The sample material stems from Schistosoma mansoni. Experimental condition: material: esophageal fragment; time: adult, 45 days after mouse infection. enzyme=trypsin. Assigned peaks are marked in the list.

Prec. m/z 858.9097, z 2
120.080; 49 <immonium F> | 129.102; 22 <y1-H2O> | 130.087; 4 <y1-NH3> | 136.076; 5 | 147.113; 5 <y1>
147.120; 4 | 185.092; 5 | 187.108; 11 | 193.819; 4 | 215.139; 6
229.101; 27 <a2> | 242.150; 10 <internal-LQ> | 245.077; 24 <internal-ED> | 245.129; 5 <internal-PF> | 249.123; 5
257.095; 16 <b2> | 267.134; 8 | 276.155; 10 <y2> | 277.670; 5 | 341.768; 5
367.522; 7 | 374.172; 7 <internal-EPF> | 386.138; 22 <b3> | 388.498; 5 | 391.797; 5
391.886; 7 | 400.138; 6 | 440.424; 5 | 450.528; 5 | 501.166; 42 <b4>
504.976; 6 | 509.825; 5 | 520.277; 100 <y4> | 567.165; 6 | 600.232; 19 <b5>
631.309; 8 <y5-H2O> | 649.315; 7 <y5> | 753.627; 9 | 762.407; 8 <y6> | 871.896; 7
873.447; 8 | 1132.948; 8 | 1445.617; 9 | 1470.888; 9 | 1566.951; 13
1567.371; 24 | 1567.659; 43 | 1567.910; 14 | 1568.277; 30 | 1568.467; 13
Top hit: C[+39.9949]IEDVNLQLEPFEK, probability 75% or something unlisted, probability 25%
Precursor neutral mass: 1715.805 Da